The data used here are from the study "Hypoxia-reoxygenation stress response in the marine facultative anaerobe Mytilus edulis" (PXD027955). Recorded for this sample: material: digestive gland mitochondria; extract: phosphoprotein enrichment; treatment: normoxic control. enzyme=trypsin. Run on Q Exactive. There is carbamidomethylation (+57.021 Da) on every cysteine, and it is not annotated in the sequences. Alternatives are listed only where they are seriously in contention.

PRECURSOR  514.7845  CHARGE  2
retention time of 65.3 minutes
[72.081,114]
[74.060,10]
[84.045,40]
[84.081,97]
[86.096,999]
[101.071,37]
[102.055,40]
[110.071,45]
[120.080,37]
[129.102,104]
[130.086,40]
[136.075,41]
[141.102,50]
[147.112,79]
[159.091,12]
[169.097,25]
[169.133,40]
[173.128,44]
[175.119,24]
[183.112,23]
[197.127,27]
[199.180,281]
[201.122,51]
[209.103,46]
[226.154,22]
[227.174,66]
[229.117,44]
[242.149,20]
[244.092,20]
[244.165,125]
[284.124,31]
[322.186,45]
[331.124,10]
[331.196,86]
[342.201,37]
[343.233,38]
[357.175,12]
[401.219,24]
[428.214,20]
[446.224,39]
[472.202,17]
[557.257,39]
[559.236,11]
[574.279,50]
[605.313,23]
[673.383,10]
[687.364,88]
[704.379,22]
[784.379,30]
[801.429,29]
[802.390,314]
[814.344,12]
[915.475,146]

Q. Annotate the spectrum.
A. 147.112: y1 | 244.165: y2 | 331.196: y3 | 446.224: y4 | 574.279: y5 | 687.364: y6 | 802.390: y7 | 915.475: y8 | 227.174: b2 | 342.201: b3 | 129.102: y1-H2O | 130.086: y1-NH3 | 226.154: y2-H2O | 428.214: y4-H2O | 557.257: y5-NH3 | 784.379: y7-H2O | 199.180: a2 | 201.122: internal LD-CO | 229.117: internal LD | 242.149: internal LQ | 244.092: internal QD | 331.124: internal QDS | 357.175: internal DLQ | 472.202: internal DLQD | 84.045: immonium Q-NH3 | 84.081: immonium K-NH3 | 86.096: immonium L/I | 101.071: immonium Q

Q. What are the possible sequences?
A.
#1 ILDLQDSPK (prob. 0.99)

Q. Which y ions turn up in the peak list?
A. y1, y2, y3, y4, y5, y6, y7 and y8.

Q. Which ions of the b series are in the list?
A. b2 and b3.

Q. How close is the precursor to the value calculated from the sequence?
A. -0.5 ppm, based on a calculated m/z of 514.7848.

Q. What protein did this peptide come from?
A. Uncharacterized protein (MEDL_62864, A0A8S3V8P7), residues 45 to 53.